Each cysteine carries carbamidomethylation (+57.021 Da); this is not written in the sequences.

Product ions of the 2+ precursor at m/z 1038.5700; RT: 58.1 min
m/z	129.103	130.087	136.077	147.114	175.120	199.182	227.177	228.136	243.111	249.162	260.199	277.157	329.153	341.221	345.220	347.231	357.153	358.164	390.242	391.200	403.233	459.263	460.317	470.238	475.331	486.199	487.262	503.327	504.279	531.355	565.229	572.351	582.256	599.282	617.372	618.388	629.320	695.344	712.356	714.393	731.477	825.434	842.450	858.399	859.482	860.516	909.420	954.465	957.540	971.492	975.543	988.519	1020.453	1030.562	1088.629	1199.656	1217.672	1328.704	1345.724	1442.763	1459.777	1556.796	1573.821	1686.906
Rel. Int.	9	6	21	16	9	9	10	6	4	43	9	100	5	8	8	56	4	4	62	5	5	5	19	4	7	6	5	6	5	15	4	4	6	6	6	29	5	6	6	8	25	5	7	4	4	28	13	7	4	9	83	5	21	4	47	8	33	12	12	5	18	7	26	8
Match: YLLLNNQELN(deam)ELSAISLK, 99%
Chemical formula: C93H154N22O31
Mass error: +5.0 ppm
Order not fixed by the main ion series: Y1-L2
Interpreted peaks: {"129.103": "y1-H2O", "130.087": "y1-NH3", "136.077": "Imm-Y", "147.114": "y1", "199.182": "internal LL-CO", "227.177": "internal LL", "228.136": "internal LN", "243.111": "internal NQ", "249.162": "a2", "260.199": "y2", "277.157": "b2", "341.221": "internal LLN", "347.231": "y3", "357.153": "internal NNQ", "358.164": "internal ELN(deam)", "390.242": "b3", "460.317": "y4", "470.238": "internal LNNQ", "475.331": "a4", "486.199": "internal NNQE", "503.327": "b4", "531.355": "y5", "617.372": "b5", "618.388": "y6", "714.393": "b6-NH3", "731.477": "y7", "842.450": "b7-NH3", "859.482": "b7", "860.516": "y8", "957.540": "y9-H2O", "971.492": "b8-NH3", "975.543": "y9", "988.519": "b8", "1088.629": "y10", "1199.656": "y11-H2O", "1217.672": "y11", "1328.704": "y12-NH3", "1345.724": "y12", "1459.777": "y13", "1556.796": "y14-NH3", "1573.821": "y14", "1686.906": "y15"}

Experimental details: Sampled organism(s): Homo sapiens. Proteins were digested with trypsin. Fragmentation was carried out by HCD.